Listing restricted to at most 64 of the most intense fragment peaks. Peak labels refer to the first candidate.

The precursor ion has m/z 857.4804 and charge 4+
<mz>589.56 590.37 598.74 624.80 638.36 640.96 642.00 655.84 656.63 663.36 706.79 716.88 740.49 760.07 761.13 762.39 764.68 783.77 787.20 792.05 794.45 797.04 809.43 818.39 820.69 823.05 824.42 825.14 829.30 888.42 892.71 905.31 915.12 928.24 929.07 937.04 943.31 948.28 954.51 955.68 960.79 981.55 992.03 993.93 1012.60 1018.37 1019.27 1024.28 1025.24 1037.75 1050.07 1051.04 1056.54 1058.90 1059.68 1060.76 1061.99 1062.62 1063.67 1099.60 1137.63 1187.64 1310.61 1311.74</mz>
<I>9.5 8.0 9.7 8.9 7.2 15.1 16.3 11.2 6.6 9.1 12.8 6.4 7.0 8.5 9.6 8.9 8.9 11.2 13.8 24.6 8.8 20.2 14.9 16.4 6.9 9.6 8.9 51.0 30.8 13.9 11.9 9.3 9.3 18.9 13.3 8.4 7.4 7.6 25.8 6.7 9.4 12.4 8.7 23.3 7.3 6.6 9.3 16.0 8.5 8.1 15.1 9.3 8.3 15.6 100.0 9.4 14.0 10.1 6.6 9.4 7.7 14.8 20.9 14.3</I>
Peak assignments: b6 (740.49); b12 (1310.61); b12++ (655.84); b14++ +PI (761.13); b17++ +VYH (960.79); b19+++ +LD (716.88); y16++ or a8 (954.51); b12 isotope (1311.74)
Likeliest peptide: DQIVKRELATGVPIVYHLDKDGKYVSKELI - 90%
PTMs: none | Elemental formula: C156H256N40O46 | Error: +0.1 ppm | Share of listed intensity explained: 12% | Cleavages seen: 5 of 29 | Source protein: Phosphoglycerate mutase (gpm1, P36623) | Location: 180-209 | Order not fixed by the main ion series: D1-R6, E7-V12, P13-I14, V15-H17, L18-D19, K20-I30

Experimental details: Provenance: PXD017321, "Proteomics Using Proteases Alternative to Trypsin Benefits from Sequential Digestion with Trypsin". Material from Schizosaccharomyces pombe OY26 was analysed. Recorded for this sample: strain: oy26; material: whole cell lysate; extract: in-gel digest with AspN. Protease: Asp-N. Data were collected with CID fragmentation on LTQ Orbitrap Elite. Fragment m/z values are accurate only to about 0.5.